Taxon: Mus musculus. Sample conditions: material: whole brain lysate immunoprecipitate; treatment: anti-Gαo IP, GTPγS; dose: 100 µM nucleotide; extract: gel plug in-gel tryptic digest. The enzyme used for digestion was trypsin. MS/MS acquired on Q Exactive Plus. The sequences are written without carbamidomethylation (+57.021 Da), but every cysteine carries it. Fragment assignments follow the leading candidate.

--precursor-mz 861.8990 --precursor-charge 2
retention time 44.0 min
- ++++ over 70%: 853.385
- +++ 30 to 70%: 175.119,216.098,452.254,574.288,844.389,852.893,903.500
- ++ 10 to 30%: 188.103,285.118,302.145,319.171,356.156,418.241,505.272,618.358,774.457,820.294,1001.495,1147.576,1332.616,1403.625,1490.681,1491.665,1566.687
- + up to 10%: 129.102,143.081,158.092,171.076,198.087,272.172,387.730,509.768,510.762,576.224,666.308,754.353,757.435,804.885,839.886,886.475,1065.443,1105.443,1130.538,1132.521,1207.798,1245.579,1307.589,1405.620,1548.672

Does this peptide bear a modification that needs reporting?
None to report.

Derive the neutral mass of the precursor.
First m/z − 1.00728, then × 2: 1721.783 Da.

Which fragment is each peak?
853.385 -> precursor-NH3++, 452.254 -> y8++, 574.288 -> y10++, 852.893 -> precursor-H2O++, 216.098 -> b2+, 175.119 -> y1+, 903.500 -> y8+, 618.358 -> y6+, 1332.616 -> y12-NH3+, 188.103 -> a2+, 319.171 -> y3+, 505.272 -> y5+, 285.118 -> b3-H2O+, 1403.625 -> y13-NH3+, 774.457 -> y7+, 820.294 -> b8+, 1147.576 -> y10+, 356.156 -> b4-H2O+, 302.145 -> y3-NH3+, 1490.681 -> y14-NH3+, 1001.495 -> y9-NH3+, 418.241 -> y4+, 509.768 -> y9++, 886.475 -> y8-NH3+, 754.353 -> y14++, 198.087 -> b2-H2O+, 1548.672 -> b15+, 1105.443 -> b10+, 1245.579 -> y11-NH3+, 576.224 -> b6+, 666.308 -> y12-H2O++, 1130.538 -> y10-NH3+, 804.885 -> y15++, 757.435 -> y7-NH3+, 158.092 -> y1-NH3+

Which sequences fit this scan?
NTSASDEDERLSVGSR (99%)

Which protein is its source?
Isoform 2 of Leucine-rich repeat flightless-interacting protein 1 (Lrrfip1, Q3UZ39-2), residues 86 to 101; number of other genes with the same peptide: 4.

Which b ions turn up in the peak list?
b2, b6, b8, b10 and b15.